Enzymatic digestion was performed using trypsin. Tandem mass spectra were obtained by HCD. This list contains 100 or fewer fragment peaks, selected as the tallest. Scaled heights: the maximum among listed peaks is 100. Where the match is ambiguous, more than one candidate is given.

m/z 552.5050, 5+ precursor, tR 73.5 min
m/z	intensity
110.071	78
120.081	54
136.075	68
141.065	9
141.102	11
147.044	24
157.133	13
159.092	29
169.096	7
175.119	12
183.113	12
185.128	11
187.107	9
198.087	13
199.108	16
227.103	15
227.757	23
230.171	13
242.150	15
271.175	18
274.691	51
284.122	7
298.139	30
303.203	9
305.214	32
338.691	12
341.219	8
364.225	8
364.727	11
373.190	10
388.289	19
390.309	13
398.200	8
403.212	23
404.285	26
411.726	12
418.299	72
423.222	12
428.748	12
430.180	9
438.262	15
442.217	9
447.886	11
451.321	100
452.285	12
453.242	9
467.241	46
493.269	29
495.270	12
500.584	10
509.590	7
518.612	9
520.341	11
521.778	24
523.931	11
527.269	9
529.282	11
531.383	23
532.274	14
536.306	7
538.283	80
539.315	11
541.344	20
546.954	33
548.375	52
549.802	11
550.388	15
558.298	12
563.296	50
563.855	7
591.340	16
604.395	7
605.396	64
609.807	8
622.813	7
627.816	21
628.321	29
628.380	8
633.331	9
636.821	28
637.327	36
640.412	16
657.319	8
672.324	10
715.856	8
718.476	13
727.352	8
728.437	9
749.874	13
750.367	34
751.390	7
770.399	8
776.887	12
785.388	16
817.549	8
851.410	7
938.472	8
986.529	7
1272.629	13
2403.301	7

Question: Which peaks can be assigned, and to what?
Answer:
451.321 y1
548.375 y2
274.691 y2^2+
605.396 y3
303.203 y3^2+
718.476 y4
817.549 y5
404.285 b1
541.344 b2
271.175 b2^2+
640.412 b3
364.225 b4^2+
428.748 b5^2+
493.269 b6^2+
521.778 b7^2+
636.821 b9^2+
749.874 b11^2+
785.388 b12^2+
563.296 b8-H2O^2+
627.816 b9-H2O^2+
298.139 int(PEA)
341.219 int(LQV)
373.190 int(MLQ)
110.071 immonium H
305.214 tag ion
628.321 b9-H2O^2+ 13C
637.327 b9^2+ 13C

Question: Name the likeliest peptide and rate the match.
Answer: (+304.21)-VHVSEEGTEPEAMLQVLGPK(+304.21), firm, 99%

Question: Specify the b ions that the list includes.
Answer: b1, b2, b3, b4, b5, b6, b7, b9, b11 and b12.

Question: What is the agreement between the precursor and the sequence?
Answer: The m/z should be 552.5046 in theory, so the error is +0.7 ppm.